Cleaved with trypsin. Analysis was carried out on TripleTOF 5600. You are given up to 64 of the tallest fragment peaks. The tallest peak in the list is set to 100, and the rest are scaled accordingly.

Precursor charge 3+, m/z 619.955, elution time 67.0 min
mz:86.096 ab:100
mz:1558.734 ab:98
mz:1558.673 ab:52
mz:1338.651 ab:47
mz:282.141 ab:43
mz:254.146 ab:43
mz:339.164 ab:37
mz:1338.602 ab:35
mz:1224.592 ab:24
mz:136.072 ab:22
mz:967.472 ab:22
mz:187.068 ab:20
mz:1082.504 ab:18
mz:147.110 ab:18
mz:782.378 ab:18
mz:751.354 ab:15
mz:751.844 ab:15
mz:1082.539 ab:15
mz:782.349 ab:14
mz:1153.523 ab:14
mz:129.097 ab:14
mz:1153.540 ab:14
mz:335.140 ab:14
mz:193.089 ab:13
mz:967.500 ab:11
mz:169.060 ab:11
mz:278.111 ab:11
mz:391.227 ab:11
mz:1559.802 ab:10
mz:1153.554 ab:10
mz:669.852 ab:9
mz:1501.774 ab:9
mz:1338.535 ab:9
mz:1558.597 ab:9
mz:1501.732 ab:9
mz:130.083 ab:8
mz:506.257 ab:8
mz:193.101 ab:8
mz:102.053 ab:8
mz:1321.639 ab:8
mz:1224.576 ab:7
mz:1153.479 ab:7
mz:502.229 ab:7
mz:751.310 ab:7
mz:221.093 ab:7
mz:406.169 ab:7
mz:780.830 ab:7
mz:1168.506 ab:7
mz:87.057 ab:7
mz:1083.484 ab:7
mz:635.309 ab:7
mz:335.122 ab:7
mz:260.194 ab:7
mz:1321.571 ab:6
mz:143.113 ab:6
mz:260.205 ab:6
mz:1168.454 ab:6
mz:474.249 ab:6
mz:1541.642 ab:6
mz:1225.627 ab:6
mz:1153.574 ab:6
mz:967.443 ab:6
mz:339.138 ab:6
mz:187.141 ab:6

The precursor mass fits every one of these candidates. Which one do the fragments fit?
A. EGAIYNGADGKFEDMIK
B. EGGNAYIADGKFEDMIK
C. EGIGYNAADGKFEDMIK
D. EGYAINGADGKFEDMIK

EGIGYNAADGKFEDMIK, choice C. For the b and y ions, the match counts are 10 for A, 10 for B, 15 for C and 10 for D.

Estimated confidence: 99%
Interpreted peaks: L/I immonium = 86.10, N immonium = 87.06, a1 = 102.05, y1-NH3 = 130.08, y1 = 147.11, b2-H2O = 169.06, b2 = 187.07, int. GY-CO = 193.10, int. GY = 221.09, y2 = 260.19, int. YN = 278.11, b3-H2O = 282.14, int. GYN = 335.14, b4-H2O = 339.16, y3 = 391.23, int. GYNA = 406.17, b5-H2O = 502.23, y4 = 506.26, y5 = 635.31, y13(2+) = 751.35, y13(2+)+i = 751.84, y6 = 782.38, y8 = 967.50, y9 = 1082.50, y10 = 1153.55, y11 = 1224.59, y12-NH3 = 1321.64, y12 = 1338.65, y13 = 1501.73, y14-NH3 = 1541.64, y14 = 1558.73